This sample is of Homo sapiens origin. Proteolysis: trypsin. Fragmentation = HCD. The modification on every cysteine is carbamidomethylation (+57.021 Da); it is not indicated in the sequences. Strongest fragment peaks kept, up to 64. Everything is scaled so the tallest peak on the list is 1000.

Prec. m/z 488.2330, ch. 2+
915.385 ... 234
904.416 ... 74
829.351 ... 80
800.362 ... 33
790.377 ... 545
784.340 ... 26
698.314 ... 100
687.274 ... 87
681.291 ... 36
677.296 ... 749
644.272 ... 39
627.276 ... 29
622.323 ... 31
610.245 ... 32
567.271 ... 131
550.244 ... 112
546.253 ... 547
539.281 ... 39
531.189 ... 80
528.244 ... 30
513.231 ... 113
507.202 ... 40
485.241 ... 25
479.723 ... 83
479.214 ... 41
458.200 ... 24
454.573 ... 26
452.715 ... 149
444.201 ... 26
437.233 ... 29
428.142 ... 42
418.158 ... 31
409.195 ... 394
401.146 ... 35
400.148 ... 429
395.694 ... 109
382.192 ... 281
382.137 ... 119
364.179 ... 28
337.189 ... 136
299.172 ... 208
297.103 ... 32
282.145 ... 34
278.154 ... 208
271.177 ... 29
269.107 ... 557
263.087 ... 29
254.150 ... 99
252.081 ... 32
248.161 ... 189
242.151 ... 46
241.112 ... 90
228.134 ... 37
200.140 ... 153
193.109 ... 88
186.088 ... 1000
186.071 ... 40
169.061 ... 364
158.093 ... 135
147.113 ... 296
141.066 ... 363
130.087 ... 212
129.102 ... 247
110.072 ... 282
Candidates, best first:
1. ANLMHMMK | 99%
Elemental formula: C40H70N12O10S3 | Bond coverage: 7 of 7 | Source protein: RUN and FYVE domain-containing protein 1 (RUFY1, Q96T51) | Protein's organism: Homo sapiens | Neutral mass: 974.451 Da | Order taken from the database: none
Peak annotations: 110.072 immonium H, 129.102 y1-18, 130.087 y1-17, 147.113 y1, 158.093 a2, 169.061 b2-17, 186.088 b2, 200.140 int. NL-28, 228.134 int. NL, 241.112 int. MH-28, 263.087 int. MM, 269.107 int. MH, 271.177 a3, 278.154 y2, 282.145 b3-17, 299.172 b3, 382.192 int. LMH, 395.694 y6^2+, 400.148 int. MHM, 409.195 y3, 444.201 y7-17^2+, 452.715 y7^2+, 479.723 p-17^2+, 513.231 int. LMHM, 528.244 y4-18, 531.189 int. MHMM, 539.281 a5, 546.253 y4, 550.244 b5-17, 567.271 b5, 677.296 y5, 681.291 b6-17, 698.314 b6, 790.377 y6, 829.351 b7, 904.416 y7